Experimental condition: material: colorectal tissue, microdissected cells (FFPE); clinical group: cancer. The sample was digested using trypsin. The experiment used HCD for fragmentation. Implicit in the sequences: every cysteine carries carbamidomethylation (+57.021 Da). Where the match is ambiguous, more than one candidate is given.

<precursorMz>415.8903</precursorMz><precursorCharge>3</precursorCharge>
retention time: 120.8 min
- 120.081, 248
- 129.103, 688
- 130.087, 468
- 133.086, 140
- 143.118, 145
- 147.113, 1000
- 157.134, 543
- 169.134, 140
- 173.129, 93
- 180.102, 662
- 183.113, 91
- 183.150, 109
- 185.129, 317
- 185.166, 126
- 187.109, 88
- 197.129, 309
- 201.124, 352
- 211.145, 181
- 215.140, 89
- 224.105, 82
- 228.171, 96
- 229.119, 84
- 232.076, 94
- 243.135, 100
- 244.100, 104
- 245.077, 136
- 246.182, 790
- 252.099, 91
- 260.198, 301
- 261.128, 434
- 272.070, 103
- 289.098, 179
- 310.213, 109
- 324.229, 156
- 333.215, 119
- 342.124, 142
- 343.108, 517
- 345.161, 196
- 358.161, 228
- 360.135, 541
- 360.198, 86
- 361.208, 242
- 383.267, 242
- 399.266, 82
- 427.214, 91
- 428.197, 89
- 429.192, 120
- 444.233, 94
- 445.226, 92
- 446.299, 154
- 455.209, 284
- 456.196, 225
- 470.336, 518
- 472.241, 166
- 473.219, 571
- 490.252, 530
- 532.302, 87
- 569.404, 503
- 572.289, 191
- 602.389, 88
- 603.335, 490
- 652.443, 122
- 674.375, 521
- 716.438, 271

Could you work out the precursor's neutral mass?
1244.649 Da, i.e. (m/z − 1.00728) × 3.

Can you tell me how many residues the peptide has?
It has 11 residues.

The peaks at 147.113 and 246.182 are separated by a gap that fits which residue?
Spacing 99.069 -> valine (V), residue mass 99.068.

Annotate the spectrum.
129.103 is y1-H2O, 130.087 is y1-NH3, 147.113 is y1, 157.134 is int AL-CO, 185.129 is int AL, 215.140 is int LE-CO, 228.171 is y2-H2O, 232.076 is int CA, 243.135 is int LE, 245.077 is int ED, 246.182 is y2, 272.070 is b2-NH3, 289.098 is b2, 342.124 is b3-H2O, 343.108 is b3-NH3, 345.161 is int CAL, 358.161 is int LED, 360.135 is b3, 361.208 is y3, 444.233 is int CALV, 445.226 is a4, 455.209 is b4-H2O, 456.196 is b4-NH3, 472.241 is y4-H2O, 473.219 is b4, 490.252 is y4, 572.289 is b5, 603.335 is y5, 674.375 is y6

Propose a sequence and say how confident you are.
QCALVALEDVK
P(correct): 0.99
Other candidates: none

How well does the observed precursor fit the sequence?
Calculation gives m/z 415.8884, hence an error of +4.5 ppm.

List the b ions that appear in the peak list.
b2, b3, b4 and b5.

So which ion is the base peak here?
The ion y1 accounts for m/z 147.113: the last residue (K), charge 1+.